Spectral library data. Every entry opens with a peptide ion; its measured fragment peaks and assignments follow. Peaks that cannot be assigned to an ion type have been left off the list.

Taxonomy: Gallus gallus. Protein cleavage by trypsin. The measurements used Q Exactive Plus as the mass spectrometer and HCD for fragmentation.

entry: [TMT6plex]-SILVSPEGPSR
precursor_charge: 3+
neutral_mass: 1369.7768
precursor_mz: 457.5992
mz	Height	ion
102.055	4	immonium E
112.087	3	immonium R-NH3
155.081	3	internal-GP
157.097	8	internal-SP-CO
158.092	4	y1-NH3
175.118	15	y1
185.092	6	internal-SP
199.107	14	internal-PE-CO
227.102	9	internal-PE
230.170	21	cleaved tag
284.124	4	internal-PEG
317.201	19	b1
321.663	28	y6^2+
342.176	5	y3-NH3
359.203	9	y3
398.213	3	y4-H2O
399.198	9	y4-NH3
402.291	14	a2
412.274	5	b2-H2O
416.224	63	y4
430.285	62	b2
515.378	10	a3
527.255	8	y5-H2O
543.369	100	b3
545.266	34	y5
614.445	5	a4
625.298	2	y6-NH3
642.318	48	y6
642.434	33	b4
711.461	7	b5-H2O
729.347	13	y7
729.469	8	b5
828.424	2	y8
END
Assignment confidence: 0.99

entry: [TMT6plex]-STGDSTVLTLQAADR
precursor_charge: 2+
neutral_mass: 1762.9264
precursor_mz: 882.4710
mz	Height	ion
112.087	9	immonium R-NH3
175.119	84	y1
230.170	100	cleaved tag
273.119	7	y2-NH3
289.207	8	a1
317.203	23	b1
418.250	10	b2
432.224	7	y4
590.296	68	b4
677.329	8	b5
774.414	12	y7
778.377	22	b6
859.451	9	b7-H2O
873.466	53	precursor-H2O^2+
877.441	35	b7
887.487	16	y8
990.529	21	b8
1073.561	13	b9-H2O
1091.567	18	b9
1174.641	49	y11
1204.649	11	b10
1332.736	9	b11
1346.686	13	y13
1447.742	22	y14
1589.802	26	b14
END
Assignment confidence: 0.99